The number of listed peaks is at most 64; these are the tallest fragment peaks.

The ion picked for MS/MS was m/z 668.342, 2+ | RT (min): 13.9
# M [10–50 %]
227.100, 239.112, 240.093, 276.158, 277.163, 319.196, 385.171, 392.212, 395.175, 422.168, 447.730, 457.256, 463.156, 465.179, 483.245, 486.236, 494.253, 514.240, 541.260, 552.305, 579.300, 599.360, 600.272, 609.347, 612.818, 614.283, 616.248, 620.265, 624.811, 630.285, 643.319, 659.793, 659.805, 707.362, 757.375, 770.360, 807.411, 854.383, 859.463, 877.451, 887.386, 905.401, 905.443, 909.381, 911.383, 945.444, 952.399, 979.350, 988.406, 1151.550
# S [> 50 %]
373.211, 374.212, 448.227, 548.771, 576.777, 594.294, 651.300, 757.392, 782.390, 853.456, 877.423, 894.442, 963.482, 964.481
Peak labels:
y2: 276.158
y3: 373.211
y6: 757.392
y7: 894.442
y7²⁺: 447.730
y9: 1151.550
b5: 579.300
b6: 707.362
b8: 963.482
y7-NH3: 877.423
Sequence: AIAWHQQQPEK, 99%
Modified residues: none; Matched intensity: 18%; Bonds covered: 6 of 10; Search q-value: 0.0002; Species: Homo sapiens; Neutral mass: 1334.669 Da; Specificity: one end was not made by the enzyme

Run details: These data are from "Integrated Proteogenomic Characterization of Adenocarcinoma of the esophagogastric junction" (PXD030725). The sample material stems from Homo sapiens. Experimental condition: material: esophagogastric junction tissue. Digest: trypsin. Recorded on autoflex.